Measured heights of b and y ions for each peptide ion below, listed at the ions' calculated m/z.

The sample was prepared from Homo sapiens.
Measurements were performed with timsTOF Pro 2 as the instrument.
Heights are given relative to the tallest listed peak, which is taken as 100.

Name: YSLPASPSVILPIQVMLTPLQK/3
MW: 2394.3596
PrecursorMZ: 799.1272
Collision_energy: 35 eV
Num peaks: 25
251.103 37 b2
388.255 36 y3
461.239 41 b4
485.308 100 y4
532.277 36 b5
585.849 34 y10++
586.356 21 y5
619.309 26 b6
634.376 32 y11++
690.918 94 y12++
699.440 45 y6
747.460 30 y13++
803.393 26 b8
830.480 36 y7
902.462 46 b9
929.549 45 y8
932.552 32 y17++
1015.546 31 b10
1016.597 40 y19++
1057.607 32 y9
1128.630 28 b11
1225.683 42 b12
1267.744 23 y11
1380.828 27 y12
1466.825 30 b14

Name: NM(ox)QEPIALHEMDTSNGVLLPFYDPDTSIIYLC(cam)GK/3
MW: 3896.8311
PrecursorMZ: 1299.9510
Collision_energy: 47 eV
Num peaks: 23
262.086 100 b2
364.165 8 y3
519.187 47 b4
616.240 8 b5
640.312 83 y5
753.396 17 y6
800.361 58 b7
894.929 87 y15++
942.417 84 b17++
951.471 92 y16++
998.959 60 b18++
1008.013 72 y17++
1054.560 8 y9
1055.501 97 b19++
1086.058 61 y19++
1177.561 82 b21++
1259.093 49 b22++
1266.640 22 y11
1294.633 83 y23++
1316.607 41 b23++
1381.667 47 y12
1573.228 8 b28++
1629.770 50 b29++

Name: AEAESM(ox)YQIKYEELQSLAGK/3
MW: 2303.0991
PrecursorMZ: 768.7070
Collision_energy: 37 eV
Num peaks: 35
201.087 26 b2
272.124 29 b3
275.171 27 y3
388.255 31 y4
401.167 22 b4
423.240 24 y8++
475.287 29 y5
488.199 13 b5
569.293 21 y10++
584.271 35 b10++
603.346 40 y6
633.340 23 y11++
635.234 28 b6
689.882 27 y12++
716.430 44 y7
730.324 12 b12++
753.912 48 y13++
794.845 29 b13++
798.297 28 b7
835.443 34 y14++
845.473 24 y8
908.961 17 y15++
915.417 10 b15++
926.356 21 b8
952.477 72 y16++
958.933 35 b16++
974.515 22 y9
1016.998 55 y17++
1039.440 10 b9
1052.517 100 y18++
1079.504 5 b19++
1117.038 15 y19++
1137.579 13 y10
1265.674 19 y11
1378.758 10 y12

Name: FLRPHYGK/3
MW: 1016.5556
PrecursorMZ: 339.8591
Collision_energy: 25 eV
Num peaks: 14
204.134 26 y2
261.160 20 b2
326.190 20 b5++
367.198 28 y3
379.209 29 y6++
407.722 5 b6++
417.261 21 b3
435.751 100 y7++
436.232 35 b7++
504.257 21 y4
514.314 22 b4
601.309 38 y5
651.373 57 b5
757.410 32 y6

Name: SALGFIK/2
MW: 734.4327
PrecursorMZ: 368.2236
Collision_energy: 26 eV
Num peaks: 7
260.197 97 y2
407.265 87 y3
464.287 100 y4
476.250 86 b5
577.371 96 y5
589.334 42 b6
648.408 59 y6